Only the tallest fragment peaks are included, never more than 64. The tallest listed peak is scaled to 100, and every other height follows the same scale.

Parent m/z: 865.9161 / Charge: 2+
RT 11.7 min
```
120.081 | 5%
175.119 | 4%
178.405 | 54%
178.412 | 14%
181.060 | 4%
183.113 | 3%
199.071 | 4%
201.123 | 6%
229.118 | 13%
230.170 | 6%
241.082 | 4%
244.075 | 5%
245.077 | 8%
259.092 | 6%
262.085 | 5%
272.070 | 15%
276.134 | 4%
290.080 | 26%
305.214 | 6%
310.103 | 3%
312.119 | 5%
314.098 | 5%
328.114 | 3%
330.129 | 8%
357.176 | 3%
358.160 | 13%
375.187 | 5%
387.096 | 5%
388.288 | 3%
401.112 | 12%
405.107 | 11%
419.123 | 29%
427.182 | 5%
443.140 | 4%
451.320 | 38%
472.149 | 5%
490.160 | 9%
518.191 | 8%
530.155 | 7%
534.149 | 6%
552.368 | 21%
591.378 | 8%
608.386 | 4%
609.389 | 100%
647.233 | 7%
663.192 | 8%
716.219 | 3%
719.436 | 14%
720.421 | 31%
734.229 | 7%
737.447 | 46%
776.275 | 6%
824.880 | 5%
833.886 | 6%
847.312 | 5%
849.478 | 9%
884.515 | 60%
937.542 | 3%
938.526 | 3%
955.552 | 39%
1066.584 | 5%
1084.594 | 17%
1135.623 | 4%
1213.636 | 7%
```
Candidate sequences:
  LDEC(+57.02)EEAFQGTK(+304.21) [very strong, 99%]
PTMs: carbamidomethylation on C4 and a TMTpro tag on K12 | Molecular formula: C67[13C]7H116N16[15N]2O27S | Cleavages seen: 10 of 11 | Source protein: Proteasome activator complex subunit 3 (PSME3, P61289) | Location: 89-100 | Species: Homo sapiens | Order not shown by the fragments: L1-D2
Marked peaks: F immonium (120.08), a2 (201.12), b2 (229.12), int(EE-H2O) (241.08), int(DE) (245.08), int(EE) (259.09), int(EC(+57.02)-CO) (262.09), int(EC(+57.02)-H2O) (272.07), int(FQ) (276.13), int(EC(+57.02)) (290.08), tag ion (305.21), int(EEA-H2O) (312.12), int(EEA) (330.13), b3 (358.16), int(DEC(+57.02)-H2O) (387.10), int(EC(+57.02)E-H2O) (401.11), int(DEC(+57.02)) (405.11), int(EC(+57.02)E) (419.12), y1 (451.32), int(C(+57.02)EEA) (490.16), b4 (518.19), int(DEC(+57.02)E) (534.15), y2 (552.37), y3-H2O (591.38), y3 (609.39), b5 (647.23), y4-H2O (719.44), y4-NH3 (720.42), y4 (737.45), b6 (776.28), b7 (847.31), y5 (884.52), y6-H2O (937.54), y6-NH3 (938.53), y6 (955.55), y7-H2O (1066.58), y7 (1084.59), y8 (1213.64)

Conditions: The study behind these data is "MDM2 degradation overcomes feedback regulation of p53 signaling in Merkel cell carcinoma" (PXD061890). In terms of species, the sample is from Homo sapiens. The protease here was trypsin. The mass spectrometer used was Orbitrap Fusion Lumos, with HCD as the fragmentation method.